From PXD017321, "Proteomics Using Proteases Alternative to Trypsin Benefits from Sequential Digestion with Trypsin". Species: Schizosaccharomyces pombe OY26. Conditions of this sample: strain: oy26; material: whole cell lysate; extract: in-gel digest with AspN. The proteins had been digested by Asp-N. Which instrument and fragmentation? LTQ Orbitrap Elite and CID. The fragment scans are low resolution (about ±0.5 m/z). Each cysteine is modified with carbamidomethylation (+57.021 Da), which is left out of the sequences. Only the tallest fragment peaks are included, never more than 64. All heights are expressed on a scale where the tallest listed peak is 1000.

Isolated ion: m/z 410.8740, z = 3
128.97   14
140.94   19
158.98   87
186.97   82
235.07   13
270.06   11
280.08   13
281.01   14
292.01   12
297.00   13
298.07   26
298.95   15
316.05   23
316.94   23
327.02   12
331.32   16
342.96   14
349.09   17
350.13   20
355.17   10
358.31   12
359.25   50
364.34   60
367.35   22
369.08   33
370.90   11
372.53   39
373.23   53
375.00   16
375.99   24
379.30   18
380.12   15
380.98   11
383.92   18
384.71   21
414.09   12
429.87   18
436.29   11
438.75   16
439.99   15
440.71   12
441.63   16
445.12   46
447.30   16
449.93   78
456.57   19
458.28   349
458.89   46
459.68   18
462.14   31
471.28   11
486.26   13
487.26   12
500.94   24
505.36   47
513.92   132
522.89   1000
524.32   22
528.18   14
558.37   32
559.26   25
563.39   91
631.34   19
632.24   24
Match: DAEQRGENALK
Probability correct: 99%
Lower-ranked matches: nothing close
Mods: none; Mass error: +0.1 ppm; Share of listed intensity explained: 58%; Bond coverage: 4 of 10; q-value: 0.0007; Source protein: Keratin, type II cytoskeletal 1 (KRT1, P04264); Protein positions: 428-438; Taxon: Homo sapiens; Precursor neutral mass: 1229.600 Da; Residues whose order the peaks leave open: Q4-E7, N8-K11
Peak labels: 522.89 [y9²⁺] | 458.28 [y8²⁺] | 513.92 [y9-H2O²⁺] | 158.98 [a2] | 186.97 [b2] | 445.12 [y4] | 558.37 [y10²⁺] | 298.07 [b3-H2O]